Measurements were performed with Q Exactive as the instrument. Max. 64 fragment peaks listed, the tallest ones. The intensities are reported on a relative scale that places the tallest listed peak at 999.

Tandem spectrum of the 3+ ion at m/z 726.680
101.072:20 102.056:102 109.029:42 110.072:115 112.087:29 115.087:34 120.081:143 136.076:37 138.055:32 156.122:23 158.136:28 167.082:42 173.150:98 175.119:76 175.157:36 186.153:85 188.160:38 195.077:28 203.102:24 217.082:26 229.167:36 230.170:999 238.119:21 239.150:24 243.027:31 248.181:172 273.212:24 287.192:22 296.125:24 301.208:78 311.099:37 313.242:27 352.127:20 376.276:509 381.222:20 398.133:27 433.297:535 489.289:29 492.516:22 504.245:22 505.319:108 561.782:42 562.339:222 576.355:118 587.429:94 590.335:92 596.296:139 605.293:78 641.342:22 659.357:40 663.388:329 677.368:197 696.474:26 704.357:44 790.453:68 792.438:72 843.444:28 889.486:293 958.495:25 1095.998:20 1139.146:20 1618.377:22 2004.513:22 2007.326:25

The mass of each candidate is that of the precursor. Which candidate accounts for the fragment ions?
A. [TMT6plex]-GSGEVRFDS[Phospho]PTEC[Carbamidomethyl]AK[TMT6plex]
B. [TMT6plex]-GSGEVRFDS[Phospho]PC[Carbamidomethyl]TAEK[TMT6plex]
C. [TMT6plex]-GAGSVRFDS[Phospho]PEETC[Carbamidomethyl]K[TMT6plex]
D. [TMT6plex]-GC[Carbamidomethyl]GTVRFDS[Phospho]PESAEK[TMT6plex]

D, [TMT6plex]-GC[Carbamidomethyl]GTVRFDS[Phospho]PESAEK[TMT6plex]. Per candidate, the matched b and y ions number 3 for A, 5 for B, 2 for C and 11 for D.

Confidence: very high
Marked peaks: [(376.28, "y1 +K[TMT6plex]"), (505.32, "y2 +E"), (576.36, "y3 +A"), (663.39, "y4 +S"), (792.44, "y5 +E"), (889.49, "y6 +P"), (287.19, "b1 +[TMT6plex]-G"), (504.25, "b3 +C[Carbamidomethyl]G"), (605.29, "b4 +T"), (704.36, "b5 +V"), (561.78, "b8^2 +RFD"), (596.30, "b9-98^2"), (102.06, "E immonium"), (112.09, "R-17 immonium"), (120.08, "F immonium"), (230.17, "intact tag")]